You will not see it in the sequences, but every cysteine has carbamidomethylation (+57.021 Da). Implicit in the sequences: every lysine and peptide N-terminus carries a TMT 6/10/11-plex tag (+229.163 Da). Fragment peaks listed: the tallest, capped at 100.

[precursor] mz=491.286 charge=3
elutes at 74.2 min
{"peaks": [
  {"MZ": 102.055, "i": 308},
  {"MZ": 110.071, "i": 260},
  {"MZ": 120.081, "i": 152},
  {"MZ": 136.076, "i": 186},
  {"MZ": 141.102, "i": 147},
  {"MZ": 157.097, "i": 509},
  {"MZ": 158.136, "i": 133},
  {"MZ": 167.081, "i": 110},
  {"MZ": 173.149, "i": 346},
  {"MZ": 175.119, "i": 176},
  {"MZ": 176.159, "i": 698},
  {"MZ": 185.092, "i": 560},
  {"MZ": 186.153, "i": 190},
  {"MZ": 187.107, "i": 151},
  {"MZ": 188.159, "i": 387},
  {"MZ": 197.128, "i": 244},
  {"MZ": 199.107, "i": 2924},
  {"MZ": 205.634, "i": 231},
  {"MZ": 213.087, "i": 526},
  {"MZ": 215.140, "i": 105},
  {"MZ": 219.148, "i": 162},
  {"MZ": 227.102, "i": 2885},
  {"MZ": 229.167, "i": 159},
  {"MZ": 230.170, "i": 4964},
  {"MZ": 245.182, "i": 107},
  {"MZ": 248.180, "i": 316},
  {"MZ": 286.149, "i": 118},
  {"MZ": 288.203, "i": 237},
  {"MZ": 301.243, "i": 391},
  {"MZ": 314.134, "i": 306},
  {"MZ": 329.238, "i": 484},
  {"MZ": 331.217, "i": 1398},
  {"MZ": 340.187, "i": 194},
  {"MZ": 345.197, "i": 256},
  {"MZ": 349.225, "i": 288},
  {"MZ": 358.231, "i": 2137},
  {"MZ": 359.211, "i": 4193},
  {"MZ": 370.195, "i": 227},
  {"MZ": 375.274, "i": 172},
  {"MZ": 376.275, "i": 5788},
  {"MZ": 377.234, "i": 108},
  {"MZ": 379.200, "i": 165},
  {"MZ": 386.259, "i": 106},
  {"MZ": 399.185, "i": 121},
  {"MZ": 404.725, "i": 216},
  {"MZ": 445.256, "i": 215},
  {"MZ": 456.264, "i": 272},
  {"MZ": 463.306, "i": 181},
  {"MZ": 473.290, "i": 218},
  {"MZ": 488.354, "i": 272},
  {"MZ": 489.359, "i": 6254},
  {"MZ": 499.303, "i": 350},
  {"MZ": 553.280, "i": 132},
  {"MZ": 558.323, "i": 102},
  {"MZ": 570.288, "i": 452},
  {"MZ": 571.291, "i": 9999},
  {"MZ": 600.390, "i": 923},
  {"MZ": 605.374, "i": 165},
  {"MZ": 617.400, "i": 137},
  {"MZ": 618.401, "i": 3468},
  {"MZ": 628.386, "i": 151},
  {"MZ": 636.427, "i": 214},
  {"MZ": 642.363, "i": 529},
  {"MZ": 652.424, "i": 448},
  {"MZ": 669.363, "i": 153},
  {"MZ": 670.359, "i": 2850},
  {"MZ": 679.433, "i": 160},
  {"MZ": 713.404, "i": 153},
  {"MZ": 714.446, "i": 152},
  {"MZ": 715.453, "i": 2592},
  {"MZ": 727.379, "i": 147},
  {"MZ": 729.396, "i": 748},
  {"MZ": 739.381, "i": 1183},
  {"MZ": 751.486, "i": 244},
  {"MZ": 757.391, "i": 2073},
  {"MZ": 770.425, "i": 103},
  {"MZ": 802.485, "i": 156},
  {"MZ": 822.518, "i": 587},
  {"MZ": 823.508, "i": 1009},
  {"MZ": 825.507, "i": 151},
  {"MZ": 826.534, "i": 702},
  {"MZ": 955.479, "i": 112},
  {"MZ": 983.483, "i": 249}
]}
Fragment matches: 102.06 imm. E, 157.10 internal SP-CO, 167.08 internal SP-H2O, 185.09 internal SP, 187.11 internal VS, 199.11 internal PE-CO, 213.09 internal PD, 227.10 internal PE, 230.17 intact tag, 245.18 y2²⁺, 314.13 internal SPE, 331.22 a1, 340.19 internal PEI, 349.23 y4-H2O²⁺, 358.23 y4²⁺, 359.21 b1, 376.28 y1, 399.19 internal PDVS, 456.26 b2, 489.36 y2, 553.28 b3-H2O, 571.29 b3, 600.39 y3-H2O, 618.40 y3, 642.36 a4, 670.36 b4, 715.45 y4, 729.40 a5, 739.38 b5-H2O, 757.39 b5, 802.49 y5, 983.48 b7
Putative peptide: EPDVSPEIK
P(correct): 75%
Close rivals: EPDVSPELK, 25%
Observed mass: 1470.836 Da

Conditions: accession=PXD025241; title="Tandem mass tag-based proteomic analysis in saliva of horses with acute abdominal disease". The sample was prepared from Equus caballus. Peptides were produced with trypsin as the protease. Note that the instrument was Q Exactive Plus.